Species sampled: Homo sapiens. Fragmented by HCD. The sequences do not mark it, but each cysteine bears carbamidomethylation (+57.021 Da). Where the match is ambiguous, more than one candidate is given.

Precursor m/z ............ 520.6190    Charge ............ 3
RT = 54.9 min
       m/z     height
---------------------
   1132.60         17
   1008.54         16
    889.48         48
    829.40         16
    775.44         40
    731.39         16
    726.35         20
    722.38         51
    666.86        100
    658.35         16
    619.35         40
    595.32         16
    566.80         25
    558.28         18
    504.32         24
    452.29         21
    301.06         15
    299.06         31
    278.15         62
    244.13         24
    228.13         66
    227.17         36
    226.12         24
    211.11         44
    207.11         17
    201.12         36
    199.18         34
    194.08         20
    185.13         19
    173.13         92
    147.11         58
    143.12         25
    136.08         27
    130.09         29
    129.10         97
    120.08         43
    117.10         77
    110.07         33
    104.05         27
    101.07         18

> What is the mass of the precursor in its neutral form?
Multiplying (m/z − 1.00728) by 3 gives a neutral mass of 1558.835 Da.

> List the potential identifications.
1. VQSLDKNGVDLLMK [99%]

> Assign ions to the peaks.
101.07 = immonium Q | 104.05 = immonium M | 129.10 = y(1)-H2O | 130.09 = y(1)-NH3 | 147.11 = y(1) | 173.13 = internal-SL-CO | 199.18 = internal-LL-CO | 201.12 = internal-SL | 211.11 = b(2)-NH3 | 227.17 = internal-LL | 228.13 = b(2) | 244.13 = internal-DK | 278.15 = y(2) | 504.32 = y(4) | 558.28 = y(10)-NH3^2 | 566.80 = y(10)^2 | 619.35 = y(5) | 658.35 = y(12)-NH3^2 | 666.86 = y(12)^2 | 722.38 = y(13)-NH3^2 | 775.44 = y(7) | 889.48 = y(8) | 1132.60 = y(10)

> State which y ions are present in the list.
y1, y2, y4, y5, y7, y8, y10 and y12.

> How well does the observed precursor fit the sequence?
The theoretical m/z is 520.6202, which gives an error of -2.4 ppm.